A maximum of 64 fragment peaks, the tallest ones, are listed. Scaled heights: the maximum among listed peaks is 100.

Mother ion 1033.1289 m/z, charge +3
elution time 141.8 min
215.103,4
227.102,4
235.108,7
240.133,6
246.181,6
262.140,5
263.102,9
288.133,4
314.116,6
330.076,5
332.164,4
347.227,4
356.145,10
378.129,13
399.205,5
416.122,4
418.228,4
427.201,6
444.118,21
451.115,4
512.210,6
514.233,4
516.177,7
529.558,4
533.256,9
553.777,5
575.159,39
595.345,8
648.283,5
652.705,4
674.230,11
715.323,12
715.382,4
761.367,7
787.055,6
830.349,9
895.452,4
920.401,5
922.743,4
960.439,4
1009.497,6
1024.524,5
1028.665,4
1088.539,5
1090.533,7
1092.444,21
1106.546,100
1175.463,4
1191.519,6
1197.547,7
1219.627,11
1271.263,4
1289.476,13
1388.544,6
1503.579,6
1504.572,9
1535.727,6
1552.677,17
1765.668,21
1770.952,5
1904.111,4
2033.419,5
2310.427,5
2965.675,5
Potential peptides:
  C[Pyro-carbamidomethyl]DANMVGDKEADVDFDIIPNANDTFTVK [fair]
Marked peaks:
215.103,4 (internal-DV)
227.102,4 (unassigned)
235.108,7 (internal-DF-28)
240.133,6 (unassigned)
246.181,6 (y2)
262.140,5 (unassigned)
263.102,9 (internal-DF)
288.133,4 (unassigned)
314.116,6 (unassigned)
330.076,5 (b3)
332.164,4 (unassigned)
347.227,4 (y3)
356.145,10 (unassigned)
378.129,13 (internal-DFD)
399.205,5 (unassigned)
416.122,4 (a4)
418.228,4 (unassigned)
427.201,6 (unassigned)
444.118,21 (b4)
451.115,4 (unassigned)
512.210,6 (internal-PNAND)
514.233,4 (unassigned)
516.177,7 (unassigned)
529.558,4 (unassigned)
533.256,9 (unassigned)
553.777,5 (y10^2)
575.159,39 (b5)
595.345,8 (y5)
648.283,5 (unassigned)
652.705,4 (unassigned)
674.230,11 (b6)
715.323,12 (unassigned)
715.382,4 (unassigned)
761.367,7 (unassigned)
787.055,6 (unassigned)
830.349,9 (unassigned)
895.452,4 (y8)
920.401,5 (unassigned)
922.743,4 (unassigned)
960.439,4 (unassigned)
1009.497,6 (y9)
1024.524,5 (unassigned)
1028.665,4 (unassigned)
1088.539,5 (y10-18)
1090.533,7 (unassigned)
1092.444,21 (unassigned)
1106.546,100 (y10)
1175.463,4 (unassigned)
1191.519,6 (unassigned)
1197.547,7 (unassigned)
1219.627,11 (y11)
1271.263,4 (unassigned)
1289.476,13 (b12)
1388.544,6 (b13)
1503.579,6 (b14)
1504.572,9 (b14 iso1)
1535.727,6 (unassigned)
1552.677,17 (unassigned)
1765.668,21 (b16)
1770.952,5 (unassigned)
1904.111,4 (unassigned)
2033.419,5 (unassigned)
2310.427,5 (unassigned)
2965.675,5 (unassigned)

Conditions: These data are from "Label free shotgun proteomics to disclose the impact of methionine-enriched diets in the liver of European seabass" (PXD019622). The origin of the sample is Dicentrarchus labrax. Experimental condition: material: liver; time: 85 days of feeding. Proteins were digested with trypsin. The measurements were made on Q Exactive.